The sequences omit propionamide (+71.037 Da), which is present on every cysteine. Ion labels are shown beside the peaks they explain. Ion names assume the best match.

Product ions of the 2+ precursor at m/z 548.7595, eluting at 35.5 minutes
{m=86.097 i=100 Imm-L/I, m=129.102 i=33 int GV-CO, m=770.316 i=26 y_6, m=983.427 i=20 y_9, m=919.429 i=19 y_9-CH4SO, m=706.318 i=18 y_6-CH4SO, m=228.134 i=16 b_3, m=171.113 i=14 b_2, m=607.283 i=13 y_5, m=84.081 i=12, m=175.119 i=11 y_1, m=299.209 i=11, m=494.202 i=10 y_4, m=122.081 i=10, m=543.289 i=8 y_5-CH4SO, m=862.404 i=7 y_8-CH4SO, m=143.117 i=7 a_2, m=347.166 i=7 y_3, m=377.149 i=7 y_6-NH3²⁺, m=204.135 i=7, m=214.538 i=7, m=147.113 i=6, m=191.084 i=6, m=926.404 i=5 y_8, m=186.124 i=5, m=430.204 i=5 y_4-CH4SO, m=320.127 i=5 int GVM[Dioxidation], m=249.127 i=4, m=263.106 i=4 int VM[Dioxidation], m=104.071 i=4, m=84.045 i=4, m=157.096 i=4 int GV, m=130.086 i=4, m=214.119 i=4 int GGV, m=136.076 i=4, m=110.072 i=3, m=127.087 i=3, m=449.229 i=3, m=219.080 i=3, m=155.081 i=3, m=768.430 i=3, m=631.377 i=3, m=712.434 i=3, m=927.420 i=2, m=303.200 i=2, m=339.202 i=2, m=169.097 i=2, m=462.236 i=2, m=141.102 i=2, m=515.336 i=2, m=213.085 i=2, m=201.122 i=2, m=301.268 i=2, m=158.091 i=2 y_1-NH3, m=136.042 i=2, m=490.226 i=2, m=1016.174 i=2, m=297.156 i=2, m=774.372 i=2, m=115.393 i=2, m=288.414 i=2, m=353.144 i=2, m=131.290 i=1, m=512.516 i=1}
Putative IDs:
1. IGGVM[Dioxidation]IM[Oxidation]GDR, 0.90
Mods: dioxidation on M5 and oxidation on M7; Monoisotopic mass: 1095.5053 Da; Cleavages seen: 8 of 9; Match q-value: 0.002; Neutral mass: 1095.504 Da; Order not shown by the fragments: G8-D9

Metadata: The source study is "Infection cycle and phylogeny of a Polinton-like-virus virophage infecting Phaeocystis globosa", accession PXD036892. Viral lysates: SDS lysis, SDS-PAGE and in-gel trypsin digestion, 60 min gradient. Cells: SDS lysis, bead beating and sonication, S-Trap in-solution trypsin digestion, 120 min gradient. Nano-LC-MS/MS on Q Exactive Plus or HF, positive mode, data-dependent HCD. Experimental condition: method: Q Exactive HF. The peptides result from digestion with trypsin. Fragment ions were generated by HCD.